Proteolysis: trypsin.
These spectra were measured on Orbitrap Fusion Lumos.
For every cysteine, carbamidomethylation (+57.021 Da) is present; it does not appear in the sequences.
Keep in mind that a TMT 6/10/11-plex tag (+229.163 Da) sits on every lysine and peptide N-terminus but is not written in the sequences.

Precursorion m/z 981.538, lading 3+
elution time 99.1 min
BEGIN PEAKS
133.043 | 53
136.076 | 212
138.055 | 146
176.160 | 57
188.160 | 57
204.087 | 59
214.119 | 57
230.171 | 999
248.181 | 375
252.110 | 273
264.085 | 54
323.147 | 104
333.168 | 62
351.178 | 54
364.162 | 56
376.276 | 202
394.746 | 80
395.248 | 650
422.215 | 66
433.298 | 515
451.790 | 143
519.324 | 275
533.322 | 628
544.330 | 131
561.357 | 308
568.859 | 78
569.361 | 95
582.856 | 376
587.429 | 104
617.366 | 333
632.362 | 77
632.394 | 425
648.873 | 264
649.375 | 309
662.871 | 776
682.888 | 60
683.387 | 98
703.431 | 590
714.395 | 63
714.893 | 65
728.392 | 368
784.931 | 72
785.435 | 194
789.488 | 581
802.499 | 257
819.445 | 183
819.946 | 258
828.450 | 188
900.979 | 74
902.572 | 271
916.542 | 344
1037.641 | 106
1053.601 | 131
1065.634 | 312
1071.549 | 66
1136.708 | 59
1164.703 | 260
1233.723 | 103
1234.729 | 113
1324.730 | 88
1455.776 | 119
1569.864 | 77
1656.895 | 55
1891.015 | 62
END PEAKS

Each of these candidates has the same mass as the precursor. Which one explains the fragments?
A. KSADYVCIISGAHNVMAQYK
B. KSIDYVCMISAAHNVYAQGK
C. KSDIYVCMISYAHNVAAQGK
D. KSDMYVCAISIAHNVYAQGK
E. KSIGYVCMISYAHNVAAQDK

C
In terms of matched b and y ions, the counts are 2 for A, 17 for B, 23 for C, 7 for D and 2 for E.

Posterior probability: 99%
Peak assignments: [(133.04, "immonium C(cam)"), (136.08, "immonium Y"), (214.12, "internal-NV"), (230.17, "cleaved tag"), (252.11, "internal-HN"), (323.15, "internal-AHN"), (351.18, "internal-HNV"), (376.28, "y1"), (395.25, "b3(2+)"), (422.22, "internal-AHNV"), (433.30, "y2"), (451.79, "b4(2+)"), (533.32, "b5(2+)"), (544.33, "y3-NH3"), (561.36, "y3"), (582.86, "b6(2+)"), (587.43, "b1"), (632.39, "y4"), (662.87, "b7(2+)"), (703.43, "y5"), (728.39, "b8(2+)"), (784.93, "b9(2+)"), (789.49, "b3"), (802.50, "y6"), (819.45, "b10-H2O(2+)"), (819.95, "b10-H2O(2+) 13C"), (828.45, "b10(2+)"), (900.98, "b11-H2O(2+)"), (902.57, "b4"), (916.54, "y7"), (1037.64, "a5"), (1053.60, "y8"), (1065.63, "b5"), (1136.71, "a6"), (1164.70, "b6"), (1324.73, "b7"), (1455.78, "b8")]